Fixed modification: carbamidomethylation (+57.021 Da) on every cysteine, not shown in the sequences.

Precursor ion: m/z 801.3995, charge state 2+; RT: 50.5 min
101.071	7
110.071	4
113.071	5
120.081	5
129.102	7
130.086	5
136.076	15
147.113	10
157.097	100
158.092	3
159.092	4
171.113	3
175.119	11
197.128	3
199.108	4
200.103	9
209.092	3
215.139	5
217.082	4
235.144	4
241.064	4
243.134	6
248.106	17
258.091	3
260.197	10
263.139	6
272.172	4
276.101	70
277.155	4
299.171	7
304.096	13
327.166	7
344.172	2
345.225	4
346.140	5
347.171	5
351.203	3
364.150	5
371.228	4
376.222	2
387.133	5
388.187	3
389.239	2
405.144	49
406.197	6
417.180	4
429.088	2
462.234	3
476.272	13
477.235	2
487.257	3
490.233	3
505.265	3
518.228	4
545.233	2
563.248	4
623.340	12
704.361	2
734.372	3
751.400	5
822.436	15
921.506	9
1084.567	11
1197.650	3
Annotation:
* 147.113 = y1
* 260.197 = y2
* 389.239 = y3
* 476.272 = y4
* 623.340 = y5
* 751.400 = y6
* 822.436 = y7
* 921.506 = y8
* 1084.567 = y9
* 1197.650 = y10
* 276.101 = b2
* 405.144 = b3
* 518.228 = b4
* 129.102 = y1-H2O
* 130.086 = y1-NH3
* 371.228 = y3-H2O
* 734.372 = y6-NH3
* 258.091 = b2-H2O
* 387.133 = b3-H2O
* 248.106 = a2
* 490.233 = a4
* 171.113 = int. VA
* 200.103 = int. AQ
* 215.139 = int. EI-CO
* 217.082 = int. SE
* 235.144 = int. YV-CO
* 243.134 = int. EI
* 263.139 = int. YV
* 277.155 = int. IY
* 299.171 = int. VAQ
* 346.140 = int. FSE-H2O
* 347.171 = int. AQF
* 364.150 = int. FSE
* 376.222 = int. IYV
* 388.187 = int. EIY-H2O
* 406.197 = int. EIY
* 462.234 = int. YVAQ
* 477.235 = int. FSEI
* 505.265 = int. EIYV
* 101.071 = immonium Q
* 120.081 = immonium F
* 136.076 = immonium Y
Best hit: (carb)-TMEIYVAQFSEIK
Confidence: near certain
PTMs: carbamylation on the N-terminus
Elemental formula: C72H112N16O23S
Precursor error: +2.3 ppm
Backbone bonds with an ion: 11 of 12
Residues whose order the peaks leave open: T1-M2

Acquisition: Sampled organism(s): Homo sapiens. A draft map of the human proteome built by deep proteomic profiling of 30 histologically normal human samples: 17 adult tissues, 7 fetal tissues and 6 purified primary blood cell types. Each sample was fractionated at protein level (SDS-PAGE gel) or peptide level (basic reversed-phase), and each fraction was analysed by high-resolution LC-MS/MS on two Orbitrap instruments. Protein digestion was performed with trypsin. The data were collected using HCD fragmentation.